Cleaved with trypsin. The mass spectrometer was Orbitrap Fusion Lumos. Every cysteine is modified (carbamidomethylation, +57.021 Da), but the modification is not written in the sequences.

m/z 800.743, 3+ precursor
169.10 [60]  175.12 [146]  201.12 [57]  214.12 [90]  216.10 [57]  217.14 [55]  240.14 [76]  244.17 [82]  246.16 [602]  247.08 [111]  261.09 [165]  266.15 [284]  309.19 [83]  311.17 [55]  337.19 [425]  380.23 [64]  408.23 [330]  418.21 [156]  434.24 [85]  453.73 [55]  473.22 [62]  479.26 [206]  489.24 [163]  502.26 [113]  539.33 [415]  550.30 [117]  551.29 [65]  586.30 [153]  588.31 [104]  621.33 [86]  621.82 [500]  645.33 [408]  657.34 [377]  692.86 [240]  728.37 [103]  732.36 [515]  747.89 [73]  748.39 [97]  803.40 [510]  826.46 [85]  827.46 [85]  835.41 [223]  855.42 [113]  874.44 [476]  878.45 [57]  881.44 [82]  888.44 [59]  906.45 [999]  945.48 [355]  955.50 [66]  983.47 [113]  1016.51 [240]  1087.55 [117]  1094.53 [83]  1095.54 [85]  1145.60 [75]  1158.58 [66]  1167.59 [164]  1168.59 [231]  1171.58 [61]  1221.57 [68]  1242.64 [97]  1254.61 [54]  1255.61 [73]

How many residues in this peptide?
28 residues in total.

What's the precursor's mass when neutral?
Taking the proton mass 1.00728 off the m/z and then multiplying by 3 gives 2399.207 Da.

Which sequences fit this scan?
LAACGPPPAAPPAAAAAAAASGVAGDAR (confidence 0.99)

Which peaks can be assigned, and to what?
m/z 169.10: internal-PA
m/z 175.12: y1
m/z 214.12: internal-AAA
m/z 216.10: internal-ASG
m/z 240.14: internal-PAA
m/z 246.16: y2
m/z 266.15: internal-PPA
m/z 311.17: internal-PAAA
m/z 337.19: internal-PPAA
m/z 408.23: internal-PPAAA
m/z 418.21: y4
m/z 434.24: internal-PPPAA
m/z 473.22: b5
m/z 479.26: internal-PPAAAA
m/z 489.24: y5
m/z 588.31: y6
m/z 645.33: y7
m/z 732.36: y8
m/z 747.89: y18++
m/z 748.39: y18++ isotope
m/z 803.40: y9
m/z 835.41: b9
m/z 874.44: y10
m/z 878.45: a10
m/z 888.44: b10-H2O
m/z 906.45: b10
m/z 945.48: y11
m/z 955.50: y23-H2O++
m/z 1016.51: y12
m/z 1087.55: y13
m/z 1158.58: y14
m/z 1171.58: b13
m/z 1242.64: b14

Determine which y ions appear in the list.
y1, y2, y4, y5, y6, y7, y8, y9, y10, y11, y12, y13, y14 and y18.

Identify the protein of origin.
Insulin-like growth factor-binding protein 2 (IGFBP2, A0A6J2CXW3), residues 49 to 76.